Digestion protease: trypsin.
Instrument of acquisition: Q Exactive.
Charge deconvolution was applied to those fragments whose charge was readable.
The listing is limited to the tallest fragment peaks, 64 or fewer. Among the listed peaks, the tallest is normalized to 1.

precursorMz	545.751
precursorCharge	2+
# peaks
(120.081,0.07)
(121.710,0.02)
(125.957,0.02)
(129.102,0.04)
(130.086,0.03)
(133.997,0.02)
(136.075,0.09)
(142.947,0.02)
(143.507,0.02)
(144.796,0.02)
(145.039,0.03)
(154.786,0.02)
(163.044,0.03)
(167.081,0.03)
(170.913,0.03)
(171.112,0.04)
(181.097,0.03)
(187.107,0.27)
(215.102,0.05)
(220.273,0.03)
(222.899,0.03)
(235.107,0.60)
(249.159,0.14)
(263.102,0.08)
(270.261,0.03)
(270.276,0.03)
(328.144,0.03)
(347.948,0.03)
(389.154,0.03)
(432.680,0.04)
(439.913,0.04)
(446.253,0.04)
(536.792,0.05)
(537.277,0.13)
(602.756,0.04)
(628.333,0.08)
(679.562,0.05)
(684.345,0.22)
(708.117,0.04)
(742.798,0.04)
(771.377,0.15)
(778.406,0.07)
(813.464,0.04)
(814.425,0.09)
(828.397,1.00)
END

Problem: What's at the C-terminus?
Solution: Arginine, symbol R.

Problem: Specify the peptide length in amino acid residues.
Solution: 9 amino acid residues.

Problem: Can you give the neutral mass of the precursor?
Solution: A neutral mass of 1089.487 Da follows from (m/z − 1.00728) × 2.

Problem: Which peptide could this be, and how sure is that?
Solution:
1) DFGSFTNFR, 99%

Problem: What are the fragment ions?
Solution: 828.40 (y7+), 235.11 (a2+), 684.35 (y5+), 771.38 (y6+), 537.28 (y4+), 263.10 (b2+), 120.08 (imm F)